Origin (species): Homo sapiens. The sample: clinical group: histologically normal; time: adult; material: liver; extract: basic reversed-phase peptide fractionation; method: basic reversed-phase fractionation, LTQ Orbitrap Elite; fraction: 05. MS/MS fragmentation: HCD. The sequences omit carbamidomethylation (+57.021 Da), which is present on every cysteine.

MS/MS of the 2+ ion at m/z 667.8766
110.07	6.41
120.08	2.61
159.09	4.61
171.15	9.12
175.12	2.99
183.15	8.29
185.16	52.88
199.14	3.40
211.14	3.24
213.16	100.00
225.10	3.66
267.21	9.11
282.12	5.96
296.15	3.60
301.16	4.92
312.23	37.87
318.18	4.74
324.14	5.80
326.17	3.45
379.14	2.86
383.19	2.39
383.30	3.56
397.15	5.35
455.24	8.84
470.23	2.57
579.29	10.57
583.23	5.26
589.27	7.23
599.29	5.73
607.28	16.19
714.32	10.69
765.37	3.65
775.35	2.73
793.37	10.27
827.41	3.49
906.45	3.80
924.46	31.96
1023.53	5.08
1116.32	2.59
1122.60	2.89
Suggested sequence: VLVVPIDGSHWL (99%)
Modified residues: none | Theoretical neutral mass: 1333.7394 Da | Mass error: -0.6 ppm | Matched intensity: 84% | Species: Homo sapiens | Measured neutral mass: 1333.739 Da
Identified fragments: b2 = 213.16 | a2 = 185.16 | b3 = 312.23 | y8 = 924.46 | PIDGSH internal = 607.28 | y6 = 714.32 | VV-CO internal = 171.15 | y3 = 455.24 | PI-CO internal = 183.15 | Imm-H = 110.07 | GSH internal = 282.12 | HW internal = 324.14 | y5 = 599.29 | DGSH internal = 397.15 | y9 = 1023.53 | y2 = 318.18 | Imm-W = 159.09 | y8-H2O = 906.45 | SH internal = 225.10 | HW-CO internal = 296.15 | y7 = 827.41 | PID internal = 326.17 | VV internal = 199.14 | PI internal = 211.14 | y10 = 1122.60 | PIDGS internal = 470.23 | PIDG internal = 383.19